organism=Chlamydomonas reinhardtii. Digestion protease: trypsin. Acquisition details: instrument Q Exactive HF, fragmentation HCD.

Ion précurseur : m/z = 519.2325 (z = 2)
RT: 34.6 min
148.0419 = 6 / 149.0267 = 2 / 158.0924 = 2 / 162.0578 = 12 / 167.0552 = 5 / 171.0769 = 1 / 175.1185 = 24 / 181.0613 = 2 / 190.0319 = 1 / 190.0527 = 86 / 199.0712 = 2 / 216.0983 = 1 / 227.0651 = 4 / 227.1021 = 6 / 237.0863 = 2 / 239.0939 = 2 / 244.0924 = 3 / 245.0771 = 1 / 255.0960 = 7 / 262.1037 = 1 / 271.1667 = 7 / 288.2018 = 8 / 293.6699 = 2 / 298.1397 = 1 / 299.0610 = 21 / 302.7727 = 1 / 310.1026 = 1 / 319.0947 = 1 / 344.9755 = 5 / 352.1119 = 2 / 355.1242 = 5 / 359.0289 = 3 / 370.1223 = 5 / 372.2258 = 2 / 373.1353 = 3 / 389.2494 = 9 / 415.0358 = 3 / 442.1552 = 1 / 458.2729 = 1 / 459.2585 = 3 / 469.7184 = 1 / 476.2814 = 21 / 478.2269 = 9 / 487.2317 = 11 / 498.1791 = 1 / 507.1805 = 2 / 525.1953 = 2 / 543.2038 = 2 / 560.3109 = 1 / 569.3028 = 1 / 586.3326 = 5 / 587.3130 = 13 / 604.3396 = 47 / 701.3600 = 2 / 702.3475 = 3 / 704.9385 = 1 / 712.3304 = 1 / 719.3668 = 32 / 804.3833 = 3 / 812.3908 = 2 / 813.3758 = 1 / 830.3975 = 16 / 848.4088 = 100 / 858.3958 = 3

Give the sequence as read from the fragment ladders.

Charge 2+ and m/z 519.2325 put the neutral mass of the precursor at 1036.450 Da.

Start at 19.018 (water plus a proton) and follow the y series from the C-terminus:
y1 175.1185: +156.1007 = R
y2 288.2018: +113.0833 = L/I
y3 389.2494: +101.0476 = T
y4 476.2814: +87.0320 = S
y5 604.3396: +128.0582 = Q
y6 719.3668: +115.0272 = D
y7 848.4088: +129.0420 = E
The gap from the last y ion to the whole peptide (MH+) is 189.05, which corresponds to M(+15.99) with the terminal +42.01

Reading the b ions from the N-terminus, with a proton (1.007) as the start:
b1 190.0527: +189.0454 = M(+15.99) with the terminal +42.01
b2 319.0947: +129.0420 = E

Peptide match (+42.01)-M(+15.99)EDQSTIR; calc. mass 1036.450 Da. Caveat: nothing in these steps tells L from I.

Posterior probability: 99%
Annotation: 158.0924 = y(1)-NH3, 162.0578 = a(1), 175.1185 = y(1), 190.0527 = b(1), 216.0983 = internal QS, 227.0651 = internal ED-H2O, 244.0924 = internal DQ, 245.0771 = internal ED, 255.0960 = b(2)-CH4SO, 288.2018 = y(2), 293.6699 = y(5)-H2O^2, 319.0947 = b(2), 355.1242 = internal EDQ-H2O, 370.1223 = b(3)-CH4SO, 372.2258 = y(3)-NH3, 373.1353 = internal EDQ, 389.2494 = y(3), 458.2729 = y(4)-H2O, 459.2585 = y(4)-NH3, 476.2814 = y(4), 487.2317 = prec-CH4SO^2, 498.1791 = b(4)-CH4SO, 586.3326 = y(5)-H2O, 587.3130 = y(5)-NH3, 604.3396 = y(5), 701.3600 = y(6)-H2O, 719.3668 = y(6), 830.3975 = y(7)-H2O, 848.4088 = y(7)